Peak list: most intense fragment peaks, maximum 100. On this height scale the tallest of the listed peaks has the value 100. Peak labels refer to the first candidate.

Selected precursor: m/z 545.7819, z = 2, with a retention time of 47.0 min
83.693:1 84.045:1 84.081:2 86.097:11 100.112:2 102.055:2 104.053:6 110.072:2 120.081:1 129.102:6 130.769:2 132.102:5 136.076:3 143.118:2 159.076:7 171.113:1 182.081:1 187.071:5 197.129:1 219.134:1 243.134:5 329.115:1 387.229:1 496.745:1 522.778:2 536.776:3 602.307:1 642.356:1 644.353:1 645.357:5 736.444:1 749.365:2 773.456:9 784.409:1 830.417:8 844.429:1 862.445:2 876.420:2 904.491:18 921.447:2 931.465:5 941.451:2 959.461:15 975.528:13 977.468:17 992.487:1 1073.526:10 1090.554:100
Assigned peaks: 84.045: imm E-H2O, 84.081: imm K-NH3, 86.097: imm L/I, 102.055: imm E, 104.053: imm M, 132.102: y1, 159.076: a2, 187.071: b2, 243.134: y2-H2O, 387.229: y6 2+, 536.776: p-H2O 2+, 602.307: b5, 645.357: y5, 773.456: y6, 830.417: b7, 904.491: y7, 931.465: a8, 941.451: b8-H2O, 959.461: b8, 975.528: y8, 1090.554: p
What it could be:
#1 DAMKRVEEI: almost certain, 99%
Modifications: none | Formula: C45H79N13O16S | Error: +0.4 ppm | Cleavages seen: 7 of 8 | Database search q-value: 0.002 | Species: Homo sapiens | Precursor neutral mass: 1089.549 Da | Order taken from the database: V6-E7

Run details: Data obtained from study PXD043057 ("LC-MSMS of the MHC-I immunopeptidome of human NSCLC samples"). Organism: Homo sapiens. Sample conditions: material: lung tumor tissue; clinical group: non-small cell lung carcinoma; extract: MHC class I immunoprecipitation (W6/32), eluted peptides. Proteolytic digestion was not part of the sample preparation. The data come from orbitrap.